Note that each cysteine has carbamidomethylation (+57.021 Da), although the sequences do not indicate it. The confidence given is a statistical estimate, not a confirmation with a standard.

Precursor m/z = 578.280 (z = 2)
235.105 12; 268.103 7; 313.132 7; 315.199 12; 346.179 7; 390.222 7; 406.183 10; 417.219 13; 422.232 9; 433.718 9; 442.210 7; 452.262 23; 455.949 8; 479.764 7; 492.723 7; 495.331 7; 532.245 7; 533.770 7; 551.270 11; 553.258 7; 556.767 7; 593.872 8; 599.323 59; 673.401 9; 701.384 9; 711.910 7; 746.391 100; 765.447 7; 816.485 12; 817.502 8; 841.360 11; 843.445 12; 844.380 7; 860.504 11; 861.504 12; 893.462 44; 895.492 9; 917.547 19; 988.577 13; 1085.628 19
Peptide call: DFFFFHPAK (99%)
PTMs: none
Formula: C60H74N12O12
Calculated mass: 1154.5549 Da
Intensity explained: 47%
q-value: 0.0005
Taxon: Mus musculus
Observed mass: 1154.545 Da
Residues the ladder does not order: D1-F2, P7-K9
Annotated peaks:
| m/z | ion |
|---|---|
| 235.105 | a2 |
| 315.199 | y3 |
| 442.210 | FFF internal |
| 452.262 | y4 |
| 599.323 | y5 |
| 746.391 | y6 |
| 841.360 | b6 |
| 893.462 | y7 |

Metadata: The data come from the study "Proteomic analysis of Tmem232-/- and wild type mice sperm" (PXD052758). Sample species: Mus musculus. Sample details: material: sperm from caudal epididymis; time: 8 weeks old; multiplexed genotypes: Tmem232 knockout and wild type. The digesting enzyme was trypsin. MS used: timsTOF Pro. Where isotope peaks gave a fragment's charge, it was converted to its singly charged m/z.